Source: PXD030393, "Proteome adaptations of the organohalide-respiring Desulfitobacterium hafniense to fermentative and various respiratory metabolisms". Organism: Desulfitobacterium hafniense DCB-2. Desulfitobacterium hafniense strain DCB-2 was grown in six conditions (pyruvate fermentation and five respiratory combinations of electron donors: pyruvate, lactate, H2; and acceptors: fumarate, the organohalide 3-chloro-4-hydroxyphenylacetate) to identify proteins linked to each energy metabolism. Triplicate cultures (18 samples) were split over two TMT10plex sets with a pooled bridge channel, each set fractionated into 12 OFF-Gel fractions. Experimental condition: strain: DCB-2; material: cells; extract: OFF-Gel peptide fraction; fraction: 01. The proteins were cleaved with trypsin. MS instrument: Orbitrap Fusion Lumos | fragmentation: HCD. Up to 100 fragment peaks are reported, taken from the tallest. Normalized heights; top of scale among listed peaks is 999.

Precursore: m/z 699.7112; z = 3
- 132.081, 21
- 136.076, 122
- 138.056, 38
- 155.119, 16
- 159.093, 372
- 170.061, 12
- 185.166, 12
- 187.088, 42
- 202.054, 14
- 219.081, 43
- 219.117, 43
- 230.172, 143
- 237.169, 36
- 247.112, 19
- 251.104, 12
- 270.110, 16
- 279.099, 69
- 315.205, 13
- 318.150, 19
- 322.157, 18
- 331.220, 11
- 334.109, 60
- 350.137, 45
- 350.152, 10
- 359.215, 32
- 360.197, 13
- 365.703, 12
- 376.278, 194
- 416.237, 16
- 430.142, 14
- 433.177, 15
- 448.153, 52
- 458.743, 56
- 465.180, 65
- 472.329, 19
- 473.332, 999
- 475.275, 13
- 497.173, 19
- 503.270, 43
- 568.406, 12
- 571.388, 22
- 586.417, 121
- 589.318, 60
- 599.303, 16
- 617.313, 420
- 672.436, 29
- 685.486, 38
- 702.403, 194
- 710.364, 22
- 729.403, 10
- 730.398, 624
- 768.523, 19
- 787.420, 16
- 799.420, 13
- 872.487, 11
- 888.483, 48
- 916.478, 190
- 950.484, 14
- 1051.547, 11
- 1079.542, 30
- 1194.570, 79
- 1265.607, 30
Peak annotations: 376.278 = y1, 473.332 = y2, 237.169 = y2²⁺, 586.417 = y3, 685.486 = y4, 359.215 = b1, 416.237 = b2, 503.270 = b3, 617.313 = b4, 730.398 = b5, 916.478 = b6, 1079.542 = b7, 1194.570 = b8, 1265.607 = b9, 568.406 = y3-H2O, 768.523 = y5-CH4SO, 599.303 = b4-H2O, 331.220 = a1, 475.275 = a3, 589.318 = a4, 702.403 = a5, 888.483 = a6, 1051.547 = a7, 219.081 = internal-AM(ox), 219.117 = internal-M(ox)V-CO, 247.112 = internal-M(ox)V, 251.104 = internal-YD-CO, 279.099 = internal-YD, 318.150 = internal-AM(ox)V, 322.157 = internal-WY-CO, 334.109 = internal-DAM(ox), 350.137 = internal-YDA, 350.152 = internal-WY, 360.197 = internal-M(ox)VI, 433.177 = internal-DAM(ox)V, 465.180 = internal-WYD, 497.173 = internal-YDAM(ox), 136.076 = immonium Y, 159.093 = immonium W, 230.172 = cleaved tag
Peptide call: (tmt)-EGSNIWYDAM(ox)VIPK(tmt) - very high
Mods: a TMT 6/10/11-plex tag on the N-terminus, oxidation on M10 and a TMT 6/10/11-plex tag on K14
Elemental formula: C90[13C]8H151N19[15N]2O27S
Error: +4.7 ppm
Protein match: Extracellular solute-binding protein family 1 (Dhaf_2583, B8FVA1)
Protein positions: 252-265
Measured neutral mass: 2096.112 Da